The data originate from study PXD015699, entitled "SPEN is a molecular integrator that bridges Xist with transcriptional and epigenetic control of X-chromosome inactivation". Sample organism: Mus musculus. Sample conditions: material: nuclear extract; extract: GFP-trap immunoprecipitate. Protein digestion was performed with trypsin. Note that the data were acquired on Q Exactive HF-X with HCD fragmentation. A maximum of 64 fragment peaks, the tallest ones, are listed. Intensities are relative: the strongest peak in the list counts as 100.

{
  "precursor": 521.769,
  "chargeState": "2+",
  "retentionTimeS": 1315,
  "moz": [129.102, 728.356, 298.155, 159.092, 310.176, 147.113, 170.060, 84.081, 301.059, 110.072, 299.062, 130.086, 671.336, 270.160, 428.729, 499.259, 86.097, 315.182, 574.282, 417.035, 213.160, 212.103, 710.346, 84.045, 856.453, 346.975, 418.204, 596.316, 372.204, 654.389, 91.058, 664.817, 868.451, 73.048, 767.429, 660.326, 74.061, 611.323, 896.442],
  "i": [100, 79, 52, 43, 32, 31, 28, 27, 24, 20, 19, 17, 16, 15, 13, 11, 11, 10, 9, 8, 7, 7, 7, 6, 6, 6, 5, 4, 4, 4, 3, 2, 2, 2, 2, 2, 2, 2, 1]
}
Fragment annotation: {"147.113": "y1 +K", "574.282": "y6", "671.336": "y7 +P", "728.356": "y8 +G", "856.453": "y9 +K", "428.729": "y9^2+", "315.182": "b2 +WK", "372.204": "b3 +G", "129.102": "y1-18", "130.086": "y1-17", "710.346": "y8-18", "298.155": "b2-17", "84.081": "imm K-17", "159.092": "imm W"}
Peptide: WKGPPGSADK
ID confidence: 99%
Modified residues: none; Bonds covered: 5 of 9; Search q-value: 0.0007; Observed mass: 1041.523 Da; Order not fixed by the main ion series: P5-D9